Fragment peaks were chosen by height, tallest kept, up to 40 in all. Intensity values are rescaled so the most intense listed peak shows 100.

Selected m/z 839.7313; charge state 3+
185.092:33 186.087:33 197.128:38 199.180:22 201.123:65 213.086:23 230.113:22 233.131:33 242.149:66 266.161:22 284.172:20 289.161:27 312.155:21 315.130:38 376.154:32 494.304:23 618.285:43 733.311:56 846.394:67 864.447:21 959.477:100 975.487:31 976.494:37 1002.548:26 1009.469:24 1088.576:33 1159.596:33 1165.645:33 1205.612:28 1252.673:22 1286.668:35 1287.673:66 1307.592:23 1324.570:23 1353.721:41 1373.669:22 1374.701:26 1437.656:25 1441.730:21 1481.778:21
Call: GQEISAEVM(+15.99)DGPQSIIIDEAENR 0.90
Modified residues: oxidation on M9
Calculated monoisotopic mass: 2516.1701 Da
Mass error: +0.8 ppm
Share of listed intensity explained: 33%
Bonds covered: 9 of 22
Observed mass: 2516.172 Da
Assignments: 186.087 b2, 289.161 y2, 315.130 b3, 376.154 internal EVM(+15.99), 618.285 y5, 733.311 y6, 846.394 y7, 959.477 y8, 1159.596 y10, 1441.730 y13

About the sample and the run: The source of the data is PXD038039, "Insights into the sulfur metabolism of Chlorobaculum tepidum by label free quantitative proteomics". Species sampled: Chlorobaculum tepidum TLS. Experimental condition: material: whole cell lysate; time: 20 hours post incubation. Proteins were cut into peptides with trypsin. Precursor fragmentation: HCD.